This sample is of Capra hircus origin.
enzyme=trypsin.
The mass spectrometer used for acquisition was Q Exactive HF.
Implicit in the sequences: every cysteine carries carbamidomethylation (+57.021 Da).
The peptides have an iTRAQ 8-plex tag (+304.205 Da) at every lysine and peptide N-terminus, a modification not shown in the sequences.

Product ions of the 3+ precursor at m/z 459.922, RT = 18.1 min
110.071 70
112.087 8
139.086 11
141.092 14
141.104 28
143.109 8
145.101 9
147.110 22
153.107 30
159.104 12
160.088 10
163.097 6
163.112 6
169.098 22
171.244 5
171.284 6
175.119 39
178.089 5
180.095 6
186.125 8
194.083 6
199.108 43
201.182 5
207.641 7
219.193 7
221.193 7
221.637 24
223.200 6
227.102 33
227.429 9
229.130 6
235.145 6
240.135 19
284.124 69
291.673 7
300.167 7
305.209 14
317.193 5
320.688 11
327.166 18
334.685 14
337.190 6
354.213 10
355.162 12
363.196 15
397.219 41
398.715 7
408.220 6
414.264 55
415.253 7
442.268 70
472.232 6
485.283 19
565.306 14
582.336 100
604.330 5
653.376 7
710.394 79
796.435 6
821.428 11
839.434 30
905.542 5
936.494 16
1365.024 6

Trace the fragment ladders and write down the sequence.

In neutral form, the 3+ precursor at m/z 459.922 has a mass of 1376.744 Da.

y series, C-terminal residue first, counted from water plus a proton (19.018):
y1 175.119: +156.101 = R
y3 317.193: +142.074 = maybe A + A
y5 485.283: +168.090 = maybe A + P; order not shown
y6 582.336: +97.053 = P
y7 653.376: +71.040 = A
y8 710.394: +57.018 = G
y9 839.434: +129.040 = E
y10 936.494: +97.060 = P
From the last y ion up to MH+: 441.26 = H with the terminal +304.21

b ions: N-terminus first, starting mass one proton (1.007):
b1 442.268: +441.261 = H with the terminal +304.21
b ion 796.435: +354.167 = a gap (residues unknown)

Partial sequence: HPEGAP[168.090 Da][142.074 Da]R.

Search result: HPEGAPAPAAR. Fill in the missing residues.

Gap 168.090 -> AP (168.090)
Gap 142.074 -> AA (142.074)
Total: 1376.747 Da calculated, 1376.744 Da from the precursor.

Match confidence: 99%
Ions assigned:
y1: 175.119
y3: 317.193
y5: 485.283
y6: 582.336
y6++: 291.673
y7: 653.376
y8: 710.394
y9: 839.434
y10: 936.494
b1: 442.268
b1++: 221.637
b3++: 334.685
b4++: 363.196
b5: 796.435
b5++: 398.715
y2-NH3: 229.130
y3-NH3: 300.167
y4-NH3: 397.219
y6-NH3: 565.306
y9-H2O: 821.428
int AP: 169.098
int PE-CO: 199.108
int PE: 227.102
int APA: 240.135
int PEG: 284.124
int APAP: 337.190
int PEGA: 355.162
H immonium: 110.071
R-NH3 immonium: 112.087